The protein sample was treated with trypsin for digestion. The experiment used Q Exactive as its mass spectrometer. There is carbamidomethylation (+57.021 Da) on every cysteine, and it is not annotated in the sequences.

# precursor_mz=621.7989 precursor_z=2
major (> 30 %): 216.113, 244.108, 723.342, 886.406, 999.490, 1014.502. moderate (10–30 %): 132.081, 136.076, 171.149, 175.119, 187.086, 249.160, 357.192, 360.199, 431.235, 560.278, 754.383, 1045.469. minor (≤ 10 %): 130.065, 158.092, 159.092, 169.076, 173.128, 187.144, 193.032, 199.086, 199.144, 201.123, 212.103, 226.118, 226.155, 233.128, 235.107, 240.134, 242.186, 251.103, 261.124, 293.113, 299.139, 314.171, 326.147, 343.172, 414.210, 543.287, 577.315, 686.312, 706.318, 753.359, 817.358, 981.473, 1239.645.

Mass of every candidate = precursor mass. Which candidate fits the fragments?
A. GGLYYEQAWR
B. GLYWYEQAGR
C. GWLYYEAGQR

Answer: C, GWLYYEAGQR. The counts of b and y ions that match are 1 for A, 4 for B and 9 for C.

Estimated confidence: near certain
Interpreted peaks: y1 = 175.12; y3 = 360.20; y4 = 431.24; y5 = 560.28; y6 = 723.34; y7 = 886.41; y8 = 999.49; b2 = 244.11; b3 = 357.19; y1-NH3 = 158.09; y3-NH3 = 343.17; y4-NH3 = 414.21; y6-NH3 = 706.32; y8-H2O = 981.47; a2 = 216.11; int YE = 293.11; imm. Y = 136.08; imm. W = 159.09
Likely interfering peptide: LSDYFPKPYPNPEAAR [z=3] - b2 = 201.12; y5 = 543.29; y7 = 754.38; y9 = 1014.50; y11 = 1239.65